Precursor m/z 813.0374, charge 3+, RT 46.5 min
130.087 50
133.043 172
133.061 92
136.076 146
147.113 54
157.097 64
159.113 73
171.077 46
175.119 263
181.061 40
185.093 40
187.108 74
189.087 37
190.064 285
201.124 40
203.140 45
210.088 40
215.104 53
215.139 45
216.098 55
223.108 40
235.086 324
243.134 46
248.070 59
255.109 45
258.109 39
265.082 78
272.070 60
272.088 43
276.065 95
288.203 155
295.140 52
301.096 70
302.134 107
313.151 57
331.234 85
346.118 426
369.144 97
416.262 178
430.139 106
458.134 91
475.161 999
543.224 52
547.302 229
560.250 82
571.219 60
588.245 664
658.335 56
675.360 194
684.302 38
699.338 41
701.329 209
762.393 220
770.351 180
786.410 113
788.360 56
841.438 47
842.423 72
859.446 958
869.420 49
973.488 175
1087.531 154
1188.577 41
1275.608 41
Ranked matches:
  [Carbamidomethyl]-C[Carbamidomethyl]QEILSVDC[Carbamidomethyl]STNNPSQMQLR, probability 0.75
Ion assignments: 475.161 = b_3, 859.446 = y_7, 588.245 = b_4, 346.118 = b_2, 190.064 = a_1, 175.119 = y_1, 547.302 = y_4, 762.393 = y_6, 701.329 = b_5, 675.360 = y_5, 770.351 = b_6-H2O, 416.262 = y_3, 973.488 = y_8, 133.043 = immonium C(cam), 288.203 = y_2, 1087.531 = y_9, 302.134 = internal-SVD, 276.065 = internal-DC[Carbamidomethyl], 458.134 = b_3-NH3, 560.250 = a_4, 187.108 = internal-SV, 159.113 = internal-SV-CO, 842.423 = y_7-NH3, 157.097 = internal-PS-CO, 571.219 = b_4-NH3, 248.070 = internal-C[Carbamidomethyl]S, 313.151 = internal-PSQ, 788.360 = b_6, 658.335 = y_5-NH3, 216.098 = internal-TN, 215.104 = internal-VD, 295.140 = internal-PSQ-H2O, 869.420 = b_7-H2O, 841.438 = y_7-H2O, 243.134 = internal-EI, 171.077 = internal-ST-H2O, 215.139 = internal-EI-CO, 1275.608 = y_11, 1188.577 = y_10, 201.124 = internal-LS, 185.093 = internal-PS, 258.109 = internal-QE, 684.302 = b_5-NH3, 189.087 = internal-ST

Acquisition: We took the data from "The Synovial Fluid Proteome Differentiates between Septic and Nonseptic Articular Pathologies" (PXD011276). Material from Equus caballus was analysed. The study profiles the equine synovial fluid proteome to find protein markers that separate septic from non-septic joint disease, and osteoarthritis from osteochondrosis. Synovial fluid from clinically diagnosed horses and from healthy abattoir joints was compared by label-free quantitative proteomics. The runs here cover the healthy, osteoarthritis and osteochondrosis groups. Sample conditions: material: synovial fluid; health: healthy; collection: post mortem, abattoir; extract: ProteoMiner low-abundance protein enrichment, on-bead tryptic digest. The enzyme used for digestion was trypsin. Which instrument? Q Exactive.